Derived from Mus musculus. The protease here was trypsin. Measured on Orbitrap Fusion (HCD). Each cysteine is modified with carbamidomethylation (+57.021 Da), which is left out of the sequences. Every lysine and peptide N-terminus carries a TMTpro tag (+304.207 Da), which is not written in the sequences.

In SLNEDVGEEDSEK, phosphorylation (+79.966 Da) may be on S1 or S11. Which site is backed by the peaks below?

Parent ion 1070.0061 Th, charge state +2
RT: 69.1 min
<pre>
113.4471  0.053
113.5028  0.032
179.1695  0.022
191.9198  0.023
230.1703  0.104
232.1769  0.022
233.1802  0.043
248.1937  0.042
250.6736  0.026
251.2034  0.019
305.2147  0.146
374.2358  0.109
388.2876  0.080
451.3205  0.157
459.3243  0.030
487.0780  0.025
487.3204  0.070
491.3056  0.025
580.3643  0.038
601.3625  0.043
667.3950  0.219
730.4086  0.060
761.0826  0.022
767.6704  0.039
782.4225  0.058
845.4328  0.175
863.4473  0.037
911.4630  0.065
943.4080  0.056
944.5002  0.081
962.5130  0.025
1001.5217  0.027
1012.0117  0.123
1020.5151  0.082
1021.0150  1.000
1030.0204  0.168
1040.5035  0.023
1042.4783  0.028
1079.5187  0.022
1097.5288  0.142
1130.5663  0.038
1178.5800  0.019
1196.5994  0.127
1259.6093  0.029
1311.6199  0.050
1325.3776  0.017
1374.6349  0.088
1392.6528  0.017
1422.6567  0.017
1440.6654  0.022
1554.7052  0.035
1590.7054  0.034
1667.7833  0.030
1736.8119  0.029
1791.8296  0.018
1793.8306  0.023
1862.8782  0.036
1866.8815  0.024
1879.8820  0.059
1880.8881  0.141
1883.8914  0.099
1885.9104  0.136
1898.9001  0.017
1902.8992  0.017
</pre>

S1 is the modified position, so the peptide reads S(+79.97)LNEDVGEEDSEK. Evidence: y3 at 667.3950, y7 at 1097.5288 and y8 at 1196.5994. Fits S1. Does not fit S11.

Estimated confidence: secure, 99%
Fragment matches:
305.2147 → cleaved tag
451.3205 → y1
487.3204 → b2-H3PO4
580.3643 → y2
601.3625 → b3-H3PO4
667.3950 → y3
730.4086 → b4-H3PO4
782.4225 → y4
845.4328 → b5-H3PO4
911.4630 → y5
943.4080 → b5
944.5002 → b6-H3PO4
1001.5217 → b7-H3PO4
1021.0150 → parent-H3PO4++
1040.5035 → y6
1042.4783 → b6
1079.5187 → y7-H2O
1097.5288 → y7
1130.5663 → b8-H3PO4
1178.5800 → y8-H2O
1196.5994 → y8
1259.6093 → b9-H3PO4
1311.6199 → y9
1374.6349 → b10-H3PO4
1422.6567 → y10-H2O
1440.6654 → y10
1554.7052 → y11
1590.7054 → b12-H3PO4
1667.7833 → y12